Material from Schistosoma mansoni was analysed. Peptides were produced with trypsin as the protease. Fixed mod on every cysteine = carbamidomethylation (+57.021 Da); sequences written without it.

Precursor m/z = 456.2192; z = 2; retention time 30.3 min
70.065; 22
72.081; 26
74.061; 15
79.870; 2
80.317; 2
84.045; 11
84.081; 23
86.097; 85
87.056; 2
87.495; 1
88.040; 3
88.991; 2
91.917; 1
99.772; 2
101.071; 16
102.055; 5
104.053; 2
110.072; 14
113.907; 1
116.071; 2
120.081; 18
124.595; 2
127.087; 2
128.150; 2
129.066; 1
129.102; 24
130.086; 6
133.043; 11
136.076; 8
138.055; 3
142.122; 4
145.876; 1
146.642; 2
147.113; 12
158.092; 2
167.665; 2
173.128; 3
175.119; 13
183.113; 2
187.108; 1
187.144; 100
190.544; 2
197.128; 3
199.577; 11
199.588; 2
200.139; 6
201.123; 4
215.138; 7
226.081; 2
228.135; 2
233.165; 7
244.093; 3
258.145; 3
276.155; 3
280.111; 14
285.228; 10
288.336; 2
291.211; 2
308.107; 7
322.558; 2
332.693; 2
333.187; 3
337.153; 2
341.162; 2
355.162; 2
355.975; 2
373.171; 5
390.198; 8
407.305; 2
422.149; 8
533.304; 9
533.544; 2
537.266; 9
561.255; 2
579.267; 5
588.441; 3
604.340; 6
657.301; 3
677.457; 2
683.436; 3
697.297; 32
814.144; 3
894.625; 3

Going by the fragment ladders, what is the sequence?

From precursor m/z 456.2192 and charge 2+, the neutral mass comes to 910.424 Da.

y series | from C-terminus | start H2O + H+ (19.018):
y1 147.113: +128.095 = K
y2 276.155: +129.042 = E
y3 390.198: +114.043 = N
y4 537.266: +147.068 = F
y5 697.297: +160.031 = C(+57.02)
Last y -> MH+ (whole peptide): 214.13 = a gap (could be L/I + T, in either order)

The steps fix [214.13]CFNEK, where a mass stands for residues that they leave open.

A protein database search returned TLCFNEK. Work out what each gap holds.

The gap of 214.13 is TL, calculated 214.132.
Total: 910.422 Da calculated, 910.424 Da from the precursor.

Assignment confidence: 99%
Matched peaks: 74.06 a1, 84.05 imm E-18, 84.08 imm K-17, 86.10 imm L/I, 87.06 imm N, 102.06 imm E, 120.08 imm F, 129.10 y1-18, 130.09 y1-17, 133.04 imm C(cam), 147.11 y1, 187.14 a2, 197.13 b2-18, 215.14 b2, 226.08 int NE-18, 244.09 int NE, 258.15 y2-18, 276.16 y2, 280.11 int CF-28, 308.11 int CF, 373.17 y3-17, 390.20 y3, 422.15 int CFN, 537.27 y4, 697.30 y5